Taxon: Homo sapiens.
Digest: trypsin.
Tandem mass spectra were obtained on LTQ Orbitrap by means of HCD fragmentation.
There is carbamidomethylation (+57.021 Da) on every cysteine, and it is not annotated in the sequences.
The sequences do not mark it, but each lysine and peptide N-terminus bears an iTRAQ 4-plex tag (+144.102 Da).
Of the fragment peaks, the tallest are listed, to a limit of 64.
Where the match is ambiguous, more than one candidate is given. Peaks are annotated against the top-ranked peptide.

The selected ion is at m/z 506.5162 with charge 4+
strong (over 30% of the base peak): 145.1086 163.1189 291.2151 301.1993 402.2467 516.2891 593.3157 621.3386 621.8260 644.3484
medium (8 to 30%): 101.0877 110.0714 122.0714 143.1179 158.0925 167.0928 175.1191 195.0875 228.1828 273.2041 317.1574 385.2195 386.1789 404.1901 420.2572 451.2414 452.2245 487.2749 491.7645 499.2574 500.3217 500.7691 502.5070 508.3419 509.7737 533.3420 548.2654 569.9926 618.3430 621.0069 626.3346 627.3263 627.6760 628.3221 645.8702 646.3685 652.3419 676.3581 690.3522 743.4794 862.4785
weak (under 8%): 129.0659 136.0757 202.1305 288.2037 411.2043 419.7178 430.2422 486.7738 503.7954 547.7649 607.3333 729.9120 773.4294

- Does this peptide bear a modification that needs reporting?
  Negative.

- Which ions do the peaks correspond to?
  m/z 175.1191: y1 +R
m/z 288.2037: y2 +L
m/z 402.2467: y3 +N
m/z 516.2891: y4 +N
m/z 644.3484: y5 +Q
m/z 419.7178: y7^2 +GH
m/z 500.3217: b3 +LLE
m/z 487.2749: b7^2
m/z 593.3157: b9^2 +PD
m/z 621.8260: b10^2 +G
m/z 690.3522: b11^2 +H
m/z 158.0925: y1-17
m/z 385.2195: y3-17
m/z 499.2574: y4-17
m/z 627.3263: y5-17
m/z 411.2043: y7-17^2
m/z 110.0714: H immonium
m/z 145.1086: whole tag

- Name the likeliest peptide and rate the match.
  LLETTDRPDGHQNNLR 99%

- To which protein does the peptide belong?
  Importin subunit beta-1 (KPNB1, Q14974), residues 510 to 525.

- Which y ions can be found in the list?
  y1, y2, y3, y4, y5 and y7.

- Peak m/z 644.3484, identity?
  The ion y5 gives the peak at m/z 644.3484; it corresponds to the last 5 residues (QNNLR), charge 1+.